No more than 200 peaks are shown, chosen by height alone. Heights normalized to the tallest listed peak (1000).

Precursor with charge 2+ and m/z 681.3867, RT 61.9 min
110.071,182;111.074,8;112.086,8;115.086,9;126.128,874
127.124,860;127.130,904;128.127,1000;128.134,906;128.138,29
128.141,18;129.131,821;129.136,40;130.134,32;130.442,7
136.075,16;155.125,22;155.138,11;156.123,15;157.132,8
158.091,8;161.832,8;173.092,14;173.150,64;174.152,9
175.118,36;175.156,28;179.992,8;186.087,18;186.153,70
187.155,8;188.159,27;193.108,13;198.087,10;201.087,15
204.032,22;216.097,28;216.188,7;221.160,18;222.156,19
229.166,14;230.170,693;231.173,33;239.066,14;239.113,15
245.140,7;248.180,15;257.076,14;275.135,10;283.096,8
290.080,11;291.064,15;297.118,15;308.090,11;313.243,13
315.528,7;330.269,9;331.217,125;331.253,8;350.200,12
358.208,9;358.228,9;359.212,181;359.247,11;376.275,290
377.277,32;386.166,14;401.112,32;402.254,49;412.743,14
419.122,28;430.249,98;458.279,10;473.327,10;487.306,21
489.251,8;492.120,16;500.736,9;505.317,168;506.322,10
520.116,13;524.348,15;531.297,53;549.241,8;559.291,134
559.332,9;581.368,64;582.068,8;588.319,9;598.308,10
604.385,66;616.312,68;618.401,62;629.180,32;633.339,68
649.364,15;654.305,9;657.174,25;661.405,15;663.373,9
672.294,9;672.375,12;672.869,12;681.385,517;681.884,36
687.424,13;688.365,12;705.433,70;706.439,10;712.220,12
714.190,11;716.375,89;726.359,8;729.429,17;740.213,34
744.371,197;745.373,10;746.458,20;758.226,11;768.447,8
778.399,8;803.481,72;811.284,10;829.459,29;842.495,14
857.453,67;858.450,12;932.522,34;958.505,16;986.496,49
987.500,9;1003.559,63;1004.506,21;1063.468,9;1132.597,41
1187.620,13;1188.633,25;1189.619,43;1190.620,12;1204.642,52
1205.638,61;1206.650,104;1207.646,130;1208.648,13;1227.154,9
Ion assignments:
ion	m/z
y1 +K(tmt)	376.275
y2 +Q(deam)	505.317
y3 +L	618.401
y4 +Q	746.458
y5 +G	803.481
y6 +E	932.522
y7 +A	1003.559
b1 +(tmt)-E	359.212
b2 +A	430.249
b3 +E	559.291
b4 +G	616.312
b5 +Q	744.371
b6 +L	857.453
b7 +Q(deam)	986.496
y1-NH3	359.247
y2-H2O	487.306
y4-NH3	729.429
b5-H2O	726.359
a1	331.217
a2	402.254
a3	531.297
a4	588.319
a5	716.375
a6	829.459
a7	958.505
precursor-H2O^2	672.375
precursor-NH3^2	672.869
precursor^2	681.385
int AEGQ	386.166
intact tag	230.170
tag reporter	126.128
tag reporter	127.124
tag reporter	127.130
tag reporter	128.127
tag reporter	128.134
tag reporter	128.138
tag reporter	128.141
tag reporter	129.131
tag reporter	129.136
tag reporter	130.134
intact tag+i	231.173
y1+i	377.277
y2+i	506.322
precursor^2+i	681.884
b5+i	745.373
b6+i	858.450
b7+i	987.500
Proposed sequence: (tmt)-EAEGQLQ(deam)K(tmt), probability 99%
Mods: a TMT 6/10/11-plex tag on the N-terminus, deamidation on Q7 and a TMT 6/10/11-plex tag on K8
Monoisotopic mass: 1360.7604 Da
Mass error: -1.1 ppm
Intensity explained: 80%
Protein match: Plectin (PLEC, Q15149)
Protein positions: 870-877
Residues whose order the peaks leave open: none

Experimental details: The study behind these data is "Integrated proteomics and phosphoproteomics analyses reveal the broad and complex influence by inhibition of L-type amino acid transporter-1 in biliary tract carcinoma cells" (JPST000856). In terms of species, the sample is from Homo sapiens. Sample conditions: strain: HuCCT1; material: biliary tract cancer cells; extract: whole proteome. Enzyme used for proteolysis: trypsin. Tandem mass spectra were obtained on Q Exactive.